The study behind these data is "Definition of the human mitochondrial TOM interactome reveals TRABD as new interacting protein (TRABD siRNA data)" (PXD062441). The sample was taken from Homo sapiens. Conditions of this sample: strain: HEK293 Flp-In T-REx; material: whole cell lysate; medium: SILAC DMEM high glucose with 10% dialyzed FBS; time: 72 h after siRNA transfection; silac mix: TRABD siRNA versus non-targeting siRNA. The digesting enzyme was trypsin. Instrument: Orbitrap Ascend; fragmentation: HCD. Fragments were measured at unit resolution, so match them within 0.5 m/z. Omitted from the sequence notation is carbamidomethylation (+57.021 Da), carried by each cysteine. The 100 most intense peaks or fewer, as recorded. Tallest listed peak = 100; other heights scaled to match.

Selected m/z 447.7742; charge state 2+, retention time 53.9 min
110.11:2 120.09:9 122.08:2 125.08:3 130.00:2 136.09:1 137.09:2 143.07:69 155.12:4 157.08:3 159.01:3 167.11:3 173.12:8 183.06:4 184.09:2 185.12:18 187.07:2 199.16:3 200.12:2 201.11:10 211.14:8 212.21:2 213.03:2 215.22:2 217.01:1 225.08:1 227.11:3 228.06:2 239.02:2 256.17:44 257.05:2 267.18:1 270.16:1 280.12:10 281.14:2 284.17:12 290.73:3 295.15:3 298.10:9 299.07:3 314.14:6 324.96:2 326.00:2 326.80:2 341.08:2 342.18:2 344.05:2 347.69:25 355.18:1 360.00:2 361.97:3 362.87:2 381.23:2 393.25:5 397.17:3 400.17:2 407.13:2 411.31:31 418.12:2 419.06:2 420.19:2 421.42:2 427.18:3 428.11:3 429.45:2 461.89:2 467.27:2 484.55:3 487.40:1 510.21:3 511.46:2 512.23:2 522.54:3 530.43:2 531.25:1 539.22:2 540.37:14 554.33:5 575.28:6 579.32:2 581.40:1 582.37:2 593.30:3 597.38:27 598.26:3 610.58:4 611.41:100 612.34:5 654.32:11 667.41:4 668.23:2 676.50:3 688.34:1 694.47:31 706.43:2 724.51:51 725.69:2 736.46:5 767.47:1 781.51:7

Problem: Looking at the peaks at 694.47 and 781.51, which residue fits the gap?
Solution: Measured gap 87.04 versus residue mass 87.03: a match to serine (S).

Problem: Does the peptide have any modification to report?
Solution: Yes, the peptide has a heavy SILAC label on R7.

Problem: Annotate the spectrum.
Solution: 159.01 Imm-W; 167.11 y1-H2O; 173.12 a2; 183.06 b2-H2O; 185.12 y1; 201.11 b2; 280.12 b3-H2O or y2-H2O; 298.10 b3 or y2; 347.69 y5^2+; 393.25 y3-H2O; 411.31 y3; 597.38 y4 or b5; 694.47 y5; 781.51 y6

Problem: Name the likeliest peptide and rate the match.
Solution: ISPWLLR[+10.0083] (0.99)

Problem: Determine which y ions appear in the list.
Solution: y1, y3, y5 and y6.

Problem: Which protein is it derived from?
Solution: DNA-directed RNA polymerase II subunit RPB1 (POLR2A, P24928), residues 1207 to 1213.

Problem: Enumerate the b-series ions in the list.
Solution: b2.